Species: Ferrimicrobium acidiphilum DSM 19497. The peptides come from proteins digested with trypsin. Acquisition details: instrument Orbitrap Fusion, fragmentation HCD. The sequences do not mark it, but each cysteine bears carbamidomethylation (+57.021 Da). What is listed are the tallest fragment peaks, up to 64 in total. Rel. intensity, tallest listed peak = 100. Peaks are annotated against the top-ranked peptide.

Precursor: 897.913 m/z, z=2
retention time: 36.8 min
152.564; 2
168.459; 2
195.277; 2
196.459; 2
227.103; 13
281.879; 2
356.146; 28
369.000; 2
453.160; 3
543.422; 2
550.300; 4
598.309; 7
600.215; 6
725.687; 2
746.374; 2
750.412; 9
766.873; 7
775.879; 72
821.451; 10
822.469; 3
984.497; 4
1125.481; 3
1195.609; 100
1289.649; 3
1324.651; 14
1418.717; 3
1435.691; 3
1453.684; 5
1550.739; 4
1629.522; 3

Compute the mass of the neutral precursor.
Applying (m/z − 1.00728) × 2 yields 1793.811 Da.

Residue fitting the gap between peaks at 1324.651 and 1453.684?
A gap of 129.033 fits glutamate (E), residue mass 129.043.

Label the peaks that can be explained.
550.300 y4 | 750.412 y6 | 821.451 y7 | 1195.609 y10 | 598.309 y10²⁺ | 1324.651 y11 | 1453.684 y12 | 1550.739 y13 | 775.879 y13²⁺ | 600.215 b5 | 1435.691 y12-H2O | 766.873 y13-H2O²⁺ | 453.160 b4-H2O | 227.103 EP internal | 356.146 EPE internal

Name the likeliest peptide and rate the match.
* DEPEEPNYASIEVFR, very high, 99%

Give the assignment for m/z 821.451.
m/z 821.451 is labelled y7, which refers to the last 7 residues (ASIEVFR), charge 1+.

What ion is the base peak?
m/z 1195.609 corresponds to y10, i.e. the last 10 residues (PNYASIEVFR), charge 1+.